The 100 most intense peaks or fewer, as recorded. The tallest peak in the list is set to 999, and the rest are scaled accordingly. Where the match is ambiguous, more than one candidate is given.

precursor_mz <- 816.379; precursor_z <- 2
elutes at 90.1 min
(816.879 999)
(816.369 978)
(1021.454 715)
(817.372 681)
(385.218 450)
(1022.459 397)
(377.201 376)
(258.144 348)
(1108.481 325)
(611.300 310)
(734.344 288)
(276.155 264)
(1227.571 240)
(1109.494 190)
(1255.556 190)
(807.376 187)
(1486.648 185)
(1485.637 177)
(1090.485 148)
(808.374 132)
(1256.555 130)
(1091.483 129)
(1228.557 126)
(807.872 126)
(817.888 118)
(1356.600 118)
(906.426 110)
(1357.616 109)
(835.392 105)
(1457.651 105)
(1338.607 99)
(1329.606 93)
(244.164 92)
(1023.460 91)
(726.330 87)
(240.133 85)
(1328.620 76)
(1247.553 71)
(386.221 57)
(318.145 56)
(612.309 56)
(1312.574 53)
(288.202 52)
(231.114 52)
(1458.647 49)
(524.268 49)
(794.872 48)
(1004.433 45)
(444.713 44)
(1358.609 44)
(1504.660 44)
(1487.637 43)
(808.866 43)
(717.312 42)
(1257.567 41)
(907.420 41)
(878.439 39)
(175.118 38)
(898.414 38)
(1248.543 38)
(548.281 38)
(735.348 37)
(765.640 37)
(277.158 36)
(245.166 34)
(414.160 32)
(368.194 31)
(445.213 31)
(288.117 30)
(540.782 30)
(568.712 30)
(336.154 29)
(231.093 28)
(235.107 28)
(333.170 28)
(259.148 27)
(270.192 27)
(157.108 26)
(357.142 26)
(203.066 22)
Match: RLDYGETADSFTEK
How sure: 99%
PTMs: none
Molecular formula: C70H106N18O27
Monoisotopic mass: 1630.7475 Da
Explained intensity: 61%
Bond coverage: 11 of 13
Neutral mass: 1630.743 Da
Residues whose order the peaks leave open: R1-L2, G5-E6
Matched peaks:
1021.454 b9
385.218 b3
1022.459 b9 13C
377.201 y3
258.144 y2-H2O
1108.481 b10
611.300 y5
734.344 b6
276.155 y2
1109.494 b10 13C
1255.556 b11
807.376 precursor-H2O++
1486.648 b13 13C
1485.637 b13
1090.485 b10-H2O
808.374 precursor-H2O++ 13C2
1256.555 b11 13C
1091.483 b10-H2O 13C
807.872 precursor-H2O++ 13C
1356.600 b12
906.426 b8
835.392 b7
1457.651 y13-H2O
1338.607 b12-H2O
1023.460 b9 13C2
726.330 y6
1247.553 y11
386.221 b3 13C
318.145 internal SFT-H2O
612.309 y5 13C
1458.647 y13-H2O 13C
524.268 y4
1004.433 b9-NH3
444.713 b8-H2O++
717.312 b6-NH3
1257.567 b11 13C2
878.439 a8
898.414 y8
548.281 b4
735.348 b6 13C
277.158 y2 13C
368.194 b3-NH3
445.213 b8-H2O++ 13C
288.117 internal GET
336.154 internal SFT
235.107 internal SF
259.148 y2-H2O 13C
270.192 b2
203.066 internal DS

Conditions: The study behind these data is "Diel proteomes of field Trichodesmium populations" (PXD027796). Sample conditions: organism: Trichodesmium; material: colonies of mixed morphology; setting: open ocean surface, subtropical Atlantic; extract: SDS protein extract, tryptic digest. Digestion enzyme: trypsin. MS instrument: Q Exactive HF.